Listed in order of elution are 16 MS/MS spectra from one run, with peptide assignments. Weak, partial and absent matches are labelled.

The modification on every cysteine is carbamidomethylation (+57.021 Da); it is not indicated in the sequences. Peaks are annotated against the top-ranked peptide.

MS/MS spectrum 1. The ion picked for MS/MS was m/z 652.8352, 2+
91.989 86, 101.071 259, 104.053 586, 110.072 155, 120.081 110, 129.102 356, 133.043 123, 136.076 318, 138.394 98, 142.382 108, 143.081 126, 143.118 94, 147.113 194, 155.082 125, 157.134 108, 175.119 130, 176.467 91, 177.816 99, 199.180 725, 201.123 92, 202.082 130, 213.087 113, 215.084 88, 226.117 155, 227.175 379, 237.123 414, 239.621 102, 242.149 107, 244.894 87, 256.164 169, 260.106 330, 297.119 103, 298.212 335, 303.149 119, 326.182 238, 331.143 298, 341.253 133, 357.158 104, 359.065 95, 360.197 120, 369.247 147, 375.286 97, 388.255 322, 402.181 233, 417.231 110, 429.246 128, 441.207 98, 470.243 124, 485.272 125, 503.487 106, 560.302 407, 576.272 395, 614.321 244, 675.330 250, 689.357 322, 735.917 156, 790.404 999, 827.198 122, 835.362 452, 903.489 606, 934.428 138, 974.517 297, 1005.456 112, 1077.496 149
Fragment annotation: 101.071 a1 | 133.043 imm(C(cam)) | 175.119 y1 | 242.149 b2 | 402.181 b3 | 790.404 y7 | 903.489 y8
ID: QLCLESALSQR 40%

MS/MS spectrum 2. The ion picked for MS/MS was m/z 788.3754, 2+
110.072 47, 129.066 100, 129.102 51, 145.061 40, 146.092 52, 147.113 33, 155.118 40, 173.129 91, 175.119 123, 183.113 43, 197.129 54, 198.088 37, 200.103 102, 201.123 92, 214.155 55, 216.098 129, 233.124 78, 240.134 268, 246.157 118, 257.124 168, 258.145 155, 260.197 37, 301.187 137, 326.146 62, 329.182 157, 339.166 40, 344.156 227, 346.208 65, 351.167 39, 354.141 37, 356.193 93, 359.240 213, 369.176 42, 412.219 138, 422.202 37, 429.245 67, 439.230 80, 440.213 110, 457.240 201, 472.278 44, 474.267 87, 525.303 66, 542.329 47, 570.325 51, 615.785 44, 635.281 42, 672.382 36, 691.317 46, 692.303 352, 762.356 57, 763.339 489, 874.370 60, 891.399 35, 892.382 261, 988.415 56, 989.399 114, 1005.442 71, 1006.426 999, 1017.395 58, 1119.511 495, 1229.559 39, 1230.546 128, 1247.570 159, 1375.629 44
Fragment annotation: none made
ID: no reliable match

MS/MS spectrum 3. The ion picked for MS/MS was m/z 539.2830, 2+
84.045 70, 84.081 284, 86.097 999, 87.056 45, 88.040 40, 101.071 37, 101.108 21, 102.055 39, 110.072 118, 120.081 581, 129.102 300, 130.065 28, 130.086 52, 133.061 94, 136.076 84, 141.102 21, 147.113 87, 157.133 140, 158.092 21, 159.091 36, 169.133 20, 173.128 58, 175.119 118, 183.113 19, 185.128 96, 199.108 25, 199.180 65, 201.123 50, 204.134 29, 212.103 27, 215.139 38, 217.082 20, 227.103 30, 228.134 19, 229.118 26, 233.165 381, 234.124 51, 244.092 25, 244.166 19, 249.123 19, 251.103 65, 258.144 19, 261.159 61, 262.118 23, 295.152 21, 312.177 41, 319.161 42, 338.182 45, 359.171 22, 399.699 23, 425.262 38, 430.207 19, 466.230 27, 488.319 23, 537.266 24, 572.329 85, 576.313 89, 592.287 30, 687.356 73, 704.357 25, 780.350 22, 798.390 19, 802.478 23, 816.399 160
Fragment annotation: none made
ID: no peptide assigned

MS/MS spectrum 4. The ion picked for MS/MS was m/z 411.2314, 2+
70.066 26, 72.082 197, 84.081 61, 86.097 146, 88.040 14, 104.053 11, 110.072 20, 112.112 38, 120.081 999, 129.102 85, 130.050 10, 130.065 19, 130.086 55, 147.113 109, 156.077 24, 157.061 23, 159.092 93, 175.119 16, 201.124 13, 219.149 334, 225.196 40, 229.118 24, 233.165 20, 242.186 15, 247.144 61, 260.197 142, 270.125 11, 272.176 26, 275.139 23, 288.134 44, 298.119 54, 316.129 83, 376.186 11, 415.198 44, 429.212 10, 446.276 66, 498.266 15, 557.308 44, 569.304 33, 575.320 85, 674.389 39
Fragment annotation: none made
ID: no confident match

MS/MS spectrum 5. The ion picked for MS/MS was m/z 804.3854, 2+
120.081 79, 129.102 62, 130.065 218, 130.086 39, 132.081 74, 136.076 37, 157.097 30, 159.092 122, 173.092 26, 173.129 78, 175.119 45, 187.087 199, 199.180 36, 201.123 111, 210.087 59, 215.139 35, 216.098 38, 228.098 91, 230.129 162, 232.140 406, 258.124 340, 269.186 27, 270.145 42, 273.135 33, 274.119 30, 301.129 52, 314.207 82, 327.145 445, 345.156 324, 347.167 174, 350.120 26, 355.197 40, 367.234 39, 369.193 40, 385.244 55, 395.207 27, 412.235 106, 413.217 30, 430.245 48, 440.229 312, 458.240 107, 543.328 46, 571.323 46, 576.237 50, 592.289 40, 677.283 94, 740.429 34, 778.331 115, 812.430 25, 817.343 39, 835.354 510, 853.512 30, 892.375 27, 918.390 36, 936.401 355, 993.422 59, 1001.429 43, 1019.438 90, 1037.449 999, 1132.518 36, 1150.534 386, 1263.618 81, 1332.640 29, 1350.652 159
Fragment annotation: none made
ID: no reliable match

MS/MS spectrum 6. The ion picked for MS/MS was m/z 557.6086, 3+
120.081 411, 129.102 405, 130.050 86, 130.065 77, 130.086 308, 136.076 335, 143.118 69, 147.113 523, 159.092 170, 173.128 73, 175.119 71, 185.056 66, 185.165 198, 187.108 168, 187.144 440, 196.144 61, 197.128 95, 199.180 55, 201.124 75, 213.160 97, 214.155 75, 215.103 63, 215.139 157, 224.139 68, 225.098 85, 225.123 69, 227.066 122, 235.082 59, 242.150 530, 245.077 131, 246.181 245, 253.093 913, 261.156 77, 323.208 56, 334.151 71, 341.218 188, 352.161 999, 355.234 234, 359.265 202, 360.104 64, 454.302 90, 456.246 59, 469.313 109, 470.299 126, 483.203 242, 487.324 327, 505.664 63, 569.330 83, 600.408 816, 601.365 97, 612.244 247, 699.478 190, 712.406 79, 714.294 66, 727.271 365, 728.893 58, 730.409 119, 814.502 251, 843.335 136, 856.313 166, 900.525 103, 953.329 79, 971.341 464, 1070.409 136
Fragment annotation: none made
ID: no peptide assigned

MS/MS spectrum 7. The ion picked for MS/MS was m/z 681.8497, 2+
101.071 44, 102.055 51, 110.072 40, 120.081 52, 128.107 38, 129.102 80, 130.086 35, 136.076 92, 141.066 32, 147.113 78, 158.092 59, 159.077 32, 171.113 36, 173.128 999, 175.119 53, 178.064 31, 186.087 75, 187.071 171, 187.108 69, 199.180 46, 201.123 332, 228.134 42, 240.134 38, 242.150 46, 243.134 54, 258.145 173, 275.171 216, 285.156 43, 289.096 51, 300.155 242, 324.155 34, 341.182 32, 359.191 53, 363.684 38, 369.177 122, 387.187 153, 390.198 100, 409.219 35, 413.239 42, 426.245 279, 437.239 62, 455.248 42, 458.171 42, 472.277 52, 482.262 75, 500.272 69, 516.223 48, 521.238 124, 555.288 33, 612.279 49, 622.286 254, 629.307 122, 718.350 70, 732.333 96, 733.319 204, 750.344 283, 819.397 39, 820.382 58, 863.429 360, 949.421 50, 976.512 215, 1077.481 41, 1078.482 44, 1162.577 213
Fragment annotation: 101.071 imm(Q) | 102.055 imm(E) | 129.102 y1-H2O | 130.086 y1-NH3 | 147.113 y1 | 173.128 a2 | 201.123 b2 | 240.134 b3-H2O | 258.145 b3 | 300.155 LGE internal | 359.191 a4 | 369.177 b4-H2O | 387.187 b4 | 976.512 y8 | 1162.577 y10
ID: SLGEQKEALMEK 35%

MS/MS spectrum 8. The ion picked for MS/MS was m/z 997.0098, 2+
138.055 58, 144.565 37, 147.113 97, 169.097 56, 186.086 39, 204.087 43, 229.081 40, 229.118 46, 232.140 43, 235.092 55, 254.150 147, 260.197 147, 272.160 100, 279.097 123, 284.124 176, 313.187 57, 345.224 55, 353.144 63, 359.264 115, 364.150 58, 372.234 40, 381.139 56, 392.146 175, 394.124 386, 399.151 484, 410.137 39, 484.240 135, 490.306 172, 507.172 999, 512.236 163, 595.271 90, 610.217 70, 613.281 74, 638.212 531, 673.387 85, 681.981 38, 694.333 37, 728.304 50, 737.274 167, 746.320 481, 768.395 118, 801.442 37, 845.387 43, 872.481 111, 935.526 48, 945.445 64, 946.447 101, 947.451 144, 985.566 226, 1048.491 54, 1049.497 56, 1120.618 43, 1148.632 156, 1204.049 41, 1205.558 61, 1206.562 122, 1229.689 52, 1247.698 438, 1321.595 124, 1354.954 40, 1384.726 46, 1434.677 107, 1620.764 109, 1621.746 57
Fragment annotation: none made
ID: none found

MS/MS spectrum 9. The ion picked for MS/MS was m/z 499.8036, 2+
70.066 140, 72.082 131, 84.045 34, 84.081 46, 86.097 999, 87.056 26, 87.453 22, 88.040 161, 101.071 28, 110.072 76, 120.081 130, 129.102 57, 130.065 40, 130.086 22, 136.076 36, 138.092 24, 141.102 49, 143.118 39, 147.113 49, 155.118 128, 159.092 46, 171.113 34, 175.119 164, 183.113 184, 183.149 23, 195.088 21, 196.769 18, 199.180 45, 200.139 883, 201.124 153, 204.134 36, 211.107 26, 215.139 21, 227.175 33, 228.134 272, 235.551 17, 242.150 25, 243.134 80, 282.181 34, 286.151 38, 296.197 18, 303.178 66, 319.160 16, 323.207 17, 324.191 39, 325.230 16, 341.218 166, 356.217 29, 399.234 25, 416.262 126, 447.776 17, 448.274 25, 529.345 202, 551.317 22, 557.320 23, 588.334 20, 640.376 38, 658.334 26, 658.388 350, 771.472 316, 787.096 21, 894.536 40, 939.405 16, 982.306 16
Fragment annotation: 84.045 imm(E-H2O) | 86.097 imm(L/I) | 87.056 a1 | 101.071 imm(Q) | 175.119 y1 | 199.180 LL-CO internal | 200.139 a2 | 211.107 b2-NH3 | 215.139 LE-CO internal | 227.175 LL internal | 228.134 b2 | 242.150 LQ internal | 243.134 LE internal | 286.151 y2-NH3 | 303.178 y2 | 323.207 b3-H2O | 324.191 b3-NH3 | 341.218 b3 | 356.217 LLE internal | 399.234 y3-NH3 | 416.262 y3 | 529.345 y4 | 640.376 y5-H2O | 658.388 y5 | 771.472 y6
ID: NLLEILQR 98%
Elemental formula: C44H79N13O13 | Monoisotopic mass: 997.5920 Da | Cleavages seen: 6 of 7 | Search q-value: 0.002

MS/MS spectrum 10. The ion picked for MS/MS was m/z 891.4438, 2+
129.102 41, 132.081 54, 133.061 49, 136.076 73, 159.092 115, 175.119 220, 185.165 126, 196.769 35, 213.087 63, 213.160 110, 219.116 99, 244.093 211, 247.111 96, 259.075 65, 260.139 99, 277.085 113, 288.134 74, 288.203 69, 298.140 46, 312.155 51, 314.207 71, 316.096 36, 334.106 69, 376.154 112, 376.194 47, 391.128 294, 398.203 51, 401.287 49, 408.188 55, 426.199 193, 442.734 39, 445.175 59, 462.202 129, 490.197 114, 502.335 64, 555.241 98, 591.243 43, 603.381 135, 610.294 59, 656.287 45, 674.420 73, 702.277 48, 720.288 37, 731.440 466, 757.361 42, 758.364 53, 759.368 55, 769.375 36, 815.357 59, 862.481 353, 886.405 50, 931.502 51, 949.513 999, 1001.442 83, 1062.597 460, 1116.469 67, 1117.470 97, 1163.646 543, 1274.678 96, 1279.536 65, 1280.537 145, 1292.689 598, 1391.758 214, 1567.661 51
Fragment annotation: none made
ID: no reliable match

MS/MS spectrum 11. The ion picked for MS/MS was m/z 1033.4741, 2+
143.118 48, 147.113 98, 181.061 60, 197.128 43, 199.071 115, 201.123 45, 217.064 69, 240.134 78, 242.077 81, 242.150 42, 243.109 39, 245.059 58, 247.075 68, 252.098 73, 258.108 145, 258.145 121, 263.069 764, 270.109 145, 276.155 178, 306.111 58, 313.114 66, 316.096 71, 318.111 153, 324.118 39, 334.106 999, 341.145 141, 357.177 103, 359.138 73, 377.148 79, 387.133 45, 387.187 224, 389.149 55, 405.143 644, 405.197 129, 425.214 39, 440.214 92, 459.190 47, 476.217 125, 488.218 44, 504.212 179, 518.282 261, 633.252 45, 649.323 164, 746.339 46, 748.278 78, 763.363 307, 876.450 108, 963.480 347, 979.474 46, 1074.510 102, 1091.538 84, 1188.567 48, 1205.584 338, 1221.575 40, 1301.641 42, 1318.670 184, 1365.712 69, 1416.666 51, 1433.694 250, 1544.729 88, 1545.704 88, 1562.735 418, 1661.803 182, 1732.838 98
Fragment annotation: none made
ID: unknown

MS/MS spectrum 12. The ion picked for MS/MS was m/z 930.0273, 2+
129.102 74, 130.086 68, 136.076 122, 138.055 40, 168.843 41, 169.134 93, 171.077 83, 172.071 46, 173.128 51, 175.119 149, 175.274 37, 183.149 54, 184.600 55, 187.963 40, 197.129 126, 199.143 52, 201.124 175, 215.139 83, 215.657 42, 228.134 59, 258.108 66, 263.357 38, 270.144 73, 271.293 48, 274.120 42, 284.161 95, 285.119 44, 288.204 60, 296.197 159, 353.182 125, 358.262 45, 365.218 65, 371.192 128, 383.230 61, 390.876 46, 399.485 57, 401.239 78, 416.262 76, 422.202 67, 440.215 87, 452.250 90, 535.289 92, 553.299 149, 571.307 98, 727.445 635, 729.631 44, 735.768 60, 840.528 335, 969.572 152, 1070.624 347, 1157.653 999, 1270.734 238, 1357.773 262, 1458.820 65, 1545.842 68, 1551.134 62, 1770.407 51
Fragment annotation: 173.128 a2 | 175.119 y1 | 201.124 b2 | 296.197 b3-H2O | 383.230 b4-H2O | 401.239 b4 | 1070.624 b10 | 1458.820 y12 | 1545.842 y13
ID: SLLSSQLDLLRRNSTR 90%
Elemental formula: C77H139N27O26 | Monoisotopic mass: 1858.0385 Da | Cleavages seen: 5 of 15 | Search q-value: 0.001

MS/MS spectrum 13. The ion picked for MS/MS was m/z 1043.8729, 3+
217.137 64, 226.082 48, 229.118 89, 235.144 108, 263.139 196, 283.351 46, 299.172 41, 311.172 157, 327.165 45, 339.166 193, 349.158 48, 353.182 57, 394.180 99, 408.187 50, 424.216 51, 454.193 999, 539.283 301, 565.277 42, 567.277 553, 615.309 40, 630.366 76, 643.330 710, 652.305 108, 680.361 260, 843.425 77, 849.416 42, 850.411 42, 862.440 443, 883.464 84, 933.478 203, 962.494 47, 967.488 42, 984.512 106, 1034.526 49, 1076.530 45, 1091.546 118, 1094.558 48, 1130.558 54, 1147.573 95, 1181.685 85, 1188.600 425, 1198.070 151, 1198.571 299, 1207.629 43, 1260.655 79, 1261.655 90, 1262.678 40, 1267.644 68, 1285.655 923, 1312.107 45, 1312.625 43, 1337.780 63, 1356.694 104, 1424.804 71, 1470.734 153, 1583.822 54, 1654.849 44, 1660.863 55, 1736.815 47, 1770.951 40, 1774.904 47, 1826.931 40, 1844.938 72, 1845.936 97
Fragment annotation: none made
ID: unknown

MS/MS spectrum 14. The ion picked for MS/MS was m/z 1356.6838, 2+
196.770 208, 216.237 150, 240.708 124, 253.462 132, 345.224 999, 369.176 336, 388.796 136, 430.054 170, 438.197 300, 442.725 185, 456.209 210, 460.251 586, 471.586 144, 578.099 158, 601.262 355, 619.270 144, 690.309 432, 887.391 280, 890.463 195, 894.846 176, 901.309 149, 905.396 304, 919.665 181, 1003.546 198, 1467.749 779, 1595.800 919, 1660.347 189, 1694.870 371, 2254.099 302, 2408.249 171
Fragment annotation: none made
ID: unidentified

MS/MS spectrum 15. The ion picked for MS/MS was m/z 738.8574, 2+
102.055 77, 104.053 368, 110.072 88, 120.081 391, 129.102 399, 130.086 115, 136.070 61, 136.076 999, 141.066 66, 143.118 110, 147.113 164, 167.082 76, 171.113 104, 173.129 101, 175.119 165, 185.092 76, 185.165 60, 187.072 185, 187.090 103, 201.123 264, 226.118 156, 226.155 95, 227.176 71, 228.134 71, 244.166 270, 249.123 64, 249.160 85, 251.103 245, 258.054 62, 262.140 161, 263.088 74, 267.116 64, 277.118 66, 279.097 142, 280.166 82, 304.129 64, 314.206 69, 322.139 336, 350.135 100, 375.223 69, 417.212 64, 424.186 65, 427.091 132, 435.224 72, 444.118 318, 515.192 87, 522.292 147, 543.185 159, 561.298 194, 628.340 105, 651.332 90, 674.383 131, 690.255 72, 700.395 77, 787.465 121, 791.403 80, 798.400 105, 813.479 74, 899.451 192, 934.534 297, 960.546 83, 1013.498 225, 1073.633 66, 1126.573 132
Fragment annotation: none made
ID: unknown

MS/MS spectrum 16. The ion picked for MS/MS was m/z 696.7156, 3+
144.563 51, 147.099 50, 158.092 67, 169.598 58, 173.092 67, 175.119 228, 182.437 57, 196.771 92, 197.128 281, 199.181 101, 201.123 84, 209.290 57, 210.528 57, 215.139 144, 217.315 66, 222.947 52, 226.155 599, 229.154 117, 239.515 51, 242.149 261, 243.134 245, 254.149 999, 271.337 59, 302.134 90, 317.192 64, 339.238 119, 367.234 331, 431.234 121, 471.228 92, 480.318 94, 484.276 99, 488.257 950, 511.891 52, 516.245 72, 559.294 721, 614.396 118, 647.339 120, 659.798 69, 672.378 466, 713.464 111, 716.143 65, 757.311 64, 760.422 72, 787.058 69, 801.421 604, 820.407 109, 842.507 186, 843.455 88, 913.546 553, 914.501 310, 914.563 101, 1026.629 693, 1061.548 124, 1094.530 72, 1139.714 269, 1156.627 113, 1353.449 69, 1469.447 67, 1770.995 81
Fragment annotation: none made
ID: none found

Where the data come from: Biological source: Dicentrarchus labrax. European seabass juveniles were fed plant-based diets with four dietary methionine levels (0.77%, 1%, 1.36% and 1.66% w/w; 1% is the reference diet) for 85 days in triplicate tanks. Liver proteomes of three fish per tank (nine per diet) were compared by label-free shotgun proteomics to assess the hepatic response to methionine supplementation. Liver protein extracted in urea/thiourea/CHAPS, 2-D cleanup, SP3 preparation, Trypsin/LysC digestion; nanoLC on 50 cm C18 EASY-Spray column coupled to Q Exactive, positive DDA top-10 HCD; TOP3 precursor-intensity label-free quantification. Sample conditions: material: liver; time: 85 days of feeding. Protein cleavage by trypsin. Spectra were acquired on Q Exactive.